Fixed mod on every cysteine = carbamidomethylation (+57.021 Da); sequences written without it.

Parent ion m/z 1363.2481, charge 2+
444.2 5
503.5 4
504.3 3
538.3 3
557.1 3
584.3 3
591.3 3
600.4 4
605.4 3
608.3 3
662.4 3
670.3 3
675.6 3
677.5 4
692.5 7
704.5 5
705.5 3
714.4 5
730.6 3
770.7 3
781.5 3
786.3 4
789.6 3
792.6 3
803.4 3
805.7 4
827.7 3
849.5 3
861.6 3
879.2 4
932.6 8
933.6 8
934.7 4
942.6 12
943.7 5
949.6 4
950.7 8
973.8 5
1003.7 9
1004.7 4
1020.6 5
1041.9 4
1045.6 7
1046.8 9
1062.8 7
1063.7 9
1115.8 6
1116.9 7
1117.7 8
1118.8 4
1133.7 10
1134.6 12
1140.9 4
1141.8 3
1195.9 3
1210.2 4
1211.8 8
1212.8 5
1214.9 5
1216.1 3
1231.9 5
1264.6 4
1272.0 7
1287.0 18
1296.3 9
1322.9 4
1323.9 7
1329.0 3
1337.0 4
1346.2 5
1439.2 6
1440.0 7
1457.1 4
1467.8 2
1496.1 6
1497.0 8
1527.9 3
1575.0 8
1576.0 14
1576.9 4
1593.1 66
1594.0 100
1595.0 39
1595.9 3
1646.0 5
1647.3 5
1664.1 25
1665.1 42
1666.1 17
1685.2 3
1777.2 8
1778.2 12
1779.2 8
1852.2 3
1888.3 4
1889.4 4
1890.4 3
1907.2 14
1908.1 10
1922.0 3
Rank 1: LANFGAFVEIAPGVQGLVHISEIAHK(+8), 0.99
Monoisotopic mass: 2724.4843 Da
Precursor mass error: -1.0 ppm
Share of listed intensity explained: 29%
Backbone bonds with an ion: 8 of 25
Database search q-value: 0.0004
Protein: Small ribosomal subunit protein bS1 (rpsA, Q99U14)
Protein positions: 289-314
Observed mass: 2724.482 Da
Order taken from the database: L1-E9, G13-Q15, G16-V18, H19-I20, E22-K26
Peak labels: y5 (605.4); y6 (692.5); y8 (942.6); y11 (1211.8); y14 (1496.1); y15 (1593.1); y16 (1664.1); y17 (1777.2); b9 (949.6); b10 (1062.8); b11 (1133.7); y12-NH3 (1322.9); y15-H2O (1575.0); y15-NH3 (1576.0); y16-H2O (1646.0); b7-NH3 (704.5); b8-NH3 (803.4); b9-NH3 (932.6); b10-NH3 (1045.6); b11-H2O (1115.8); a8 (792.6); y8 isotope (943.7); y15-NH3 isotope (1576.9)

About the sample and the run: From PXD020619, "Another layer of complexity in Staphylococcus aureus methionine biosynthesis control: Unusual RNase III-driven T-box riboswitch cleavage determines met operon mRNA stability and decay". Species sampled: Staphylococcus aureus subsp. aureus str. Newman. Sample details: strain: Newman; material: cells; medium: chemically defined medium without methionine; treatment: methionine addition after methionine deprivation; dose: 10 mM methionine. Cleavage enzyme: trypsin. Fragment tolerance: 0.5 m/z.